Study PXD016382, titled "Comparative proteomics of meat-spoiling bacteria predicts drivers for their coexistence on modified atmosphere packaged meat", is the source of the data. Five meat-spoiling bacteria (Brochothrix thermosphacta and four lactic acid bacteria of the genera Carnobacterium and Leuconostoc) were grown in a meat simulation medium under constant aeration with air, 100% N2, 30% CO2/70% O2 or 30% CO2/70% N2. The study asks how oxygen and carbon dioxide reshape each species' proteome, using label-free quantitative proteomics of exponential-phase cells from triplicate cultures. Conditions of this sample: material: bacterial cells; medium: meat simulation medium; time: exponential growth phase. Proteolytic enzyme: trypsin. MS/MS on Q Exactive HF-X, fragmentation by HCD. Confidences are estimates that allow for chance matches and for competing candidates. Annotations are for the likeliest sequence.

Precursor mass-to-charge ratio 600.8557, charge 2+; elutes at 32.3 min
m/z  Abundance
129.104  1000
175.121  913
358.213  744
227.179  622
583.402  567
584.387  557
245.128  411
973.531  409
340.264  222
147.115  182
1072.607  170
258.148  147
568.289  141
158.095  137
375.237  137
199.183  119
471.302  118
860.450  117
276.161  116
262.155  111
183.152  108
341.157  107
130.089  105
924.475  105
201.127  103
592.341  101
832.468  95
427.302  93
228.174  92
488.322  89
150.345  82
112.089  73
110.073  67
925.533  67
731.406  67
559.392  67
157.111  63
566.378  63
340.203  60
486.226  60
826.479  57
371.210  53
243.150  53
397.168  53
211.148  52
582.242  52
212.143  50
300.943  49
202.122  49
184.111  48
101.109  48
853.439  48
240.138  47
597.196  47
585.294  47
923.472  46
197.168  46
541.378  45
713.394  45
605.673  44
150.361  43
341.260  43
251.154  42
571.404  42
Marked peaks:
147.12  y(1) +K
276.16  y(2) +E
731.41  y(6)
860.45  y(7) +E
973.53  y(8) +I
1072.61  y(9) +V
228.17  b(2) +KV
341.26  b(3) +I
713.39  b(6) +ENE
826.48  b(7) +L
129.10  y(1)-18
130.09  y(1)-17
258.15  y(2)-18
211.15  b(2)-17
101.11  a(1)
592.34  prec-17^2
Top hit: KVIENELVEK (prob. 0.99)
Modified residues: none | Molecular formula: C53H93N13O18 | Neutral mass: 1199.697 Da